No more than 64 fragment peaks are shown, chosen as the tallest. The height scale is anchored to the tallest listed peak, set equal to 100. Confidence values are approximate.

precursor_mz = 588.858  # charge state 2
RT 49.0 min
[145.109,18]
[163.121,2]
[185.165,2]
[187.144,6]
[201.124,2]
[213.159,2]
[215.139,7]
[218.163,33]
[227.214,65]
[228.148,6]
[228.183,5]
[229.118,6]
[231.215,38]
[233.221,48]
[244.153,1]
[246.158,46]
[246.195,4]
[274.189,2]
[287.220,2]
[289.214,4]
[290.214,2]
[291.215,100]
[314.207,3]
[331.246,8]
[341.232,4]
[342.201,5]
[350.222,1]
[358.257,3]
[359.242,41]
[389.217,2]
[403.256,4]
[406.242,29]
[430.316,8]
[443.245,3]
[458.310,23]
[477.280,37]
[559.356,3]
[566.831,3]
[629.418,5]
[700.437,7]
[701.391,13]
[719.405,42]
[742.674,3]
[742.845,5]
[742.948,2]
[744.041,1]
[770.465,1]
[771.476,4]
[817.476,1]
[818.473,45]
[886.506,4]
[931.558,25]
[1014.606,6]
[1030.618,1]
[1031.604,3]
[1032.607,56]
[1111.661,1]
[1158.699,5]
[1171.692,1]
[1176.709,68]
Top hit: (itraq4)-TIVELADK(itraq4)
Est. probability: 99%
Not ruled out: none close
Monoisotopic mass: 1175.7005 Da
Taxon: Neisseria gonorrhoeae
Order not fixed by the main ion series: E4-L5
Annotated peaks: 145.109 cleaved tag, 185.165 int(IV-CO), 201.124 int(VE-CO), 213.159 int(IV), 218.163 a1+, 229.118 int(VE), 246.158 b1+, 274.189 y1-NH3+, 291.215 y1+, 331.246 a2+, 341.232 b2-H2O+, 342.201 int(IVE), 359.242 b2+, 389.217 y2-NH3+, 406.242 y2+, 430.316 a3+, 458.310 b3+, 477.280 y3+, 700.437 b5+, 701.391 y5-H2O+, 719.405 y5+, 771.476 b6+, 818.473 y6+, 886.506 b7+, 931.558 y7+, 1176.709 precursor+

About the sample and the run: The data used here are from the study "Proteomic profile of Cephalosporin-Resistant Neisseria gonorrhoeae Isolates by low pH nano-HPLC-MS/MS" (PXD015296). Sample origin: Neisseria gonorrhoeae. Digestion: trypsin. Mass spectrometer used: Q Exactive.